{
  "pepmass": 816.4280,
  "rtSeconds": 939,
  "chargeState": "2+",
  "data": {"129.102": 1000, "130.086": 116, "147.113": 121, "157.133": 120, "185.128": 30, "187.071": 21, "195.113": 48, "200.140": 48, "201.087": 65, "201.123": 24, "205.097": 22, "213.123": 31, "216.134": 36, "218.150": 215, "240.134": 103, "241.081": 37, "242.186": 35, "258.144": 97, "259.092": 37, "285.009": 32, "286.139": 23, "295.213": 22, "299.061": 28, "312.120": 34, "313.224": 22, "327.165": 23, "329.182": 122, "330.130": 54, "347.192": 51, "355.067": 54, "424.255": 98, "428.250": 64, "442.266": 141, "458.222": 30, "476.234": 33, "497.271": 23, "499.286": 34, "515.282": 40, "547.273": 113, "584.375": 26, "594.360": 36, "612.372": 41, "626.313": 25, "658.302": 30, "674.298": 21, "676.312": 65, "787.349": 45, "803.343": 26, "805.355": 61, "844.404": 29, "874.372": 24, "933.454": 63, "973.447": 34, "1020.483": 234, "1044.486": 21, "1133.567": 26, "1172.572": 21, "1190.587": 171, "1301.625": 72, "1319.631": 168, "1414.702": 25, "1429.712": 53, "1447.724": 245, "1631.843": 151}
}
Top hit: ALKEGISKEEAEEAK
Estimated probability: 0.99
Alternative assignments: none
Modifications: none | Elemental formula: C69H118N18O27 | Theoretical neutral mass: 1630.8414 Da | Share of listed intensity explained: 90% | Backbone bonds with an ion: 13 of 14 | Taxon: Priestia megaterium | Neutral mass: 1630.841 Da | Order not shown by the fragments: A1-L2
Explained peaks:
y1-H2O	129.102
y13	1447.724
y9	1020.483
y2	218.150
y11	1190.587
y12	1319.631
parent	1631.843
b4	442.266
y3-H2O	329.182
y1	147.113
a2	157.133
y1-NH3	130.086
y5	547.273
int(KE-H2O)	240.134
b4-H2O	424.255
int(KE)	258.144
y12-H2O	1301.625
int(EA)	201.087
y6	676.312
int(LKEG)	428.250
y8	933.454
y7	805.355
int(EEA)	330.130
y13-H2O	1429.712
y3	347.192
y2-H2O	200.140
y7-H2O	787.349
b6	612.372
int(EE)	259.092
int(EE-H2O)	241.081
b6-H2O	594.360
int(SK)	216.134
int(LK)	242.186
int(EEA-H2O)	312.120
b5	499.286
y4	476.234
b2	185.128
y6-H2O	658.302
y4-H2O	458.222
y10	1133.567
a6	584.375
b13	1414.702
y2-NH3	201.123
b3-H2O	295.213
b3	313.224
y11-H2O	1172.572
int(EG)	187.071

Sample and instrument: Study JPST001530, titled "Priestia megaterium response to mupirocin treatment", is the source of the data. Derived from Priestia megaterium NBRC 15308 = ATCC 14581. The enzyme used for digestion was trypsin. The mass spectrometer used for acquisition was Q Exactive.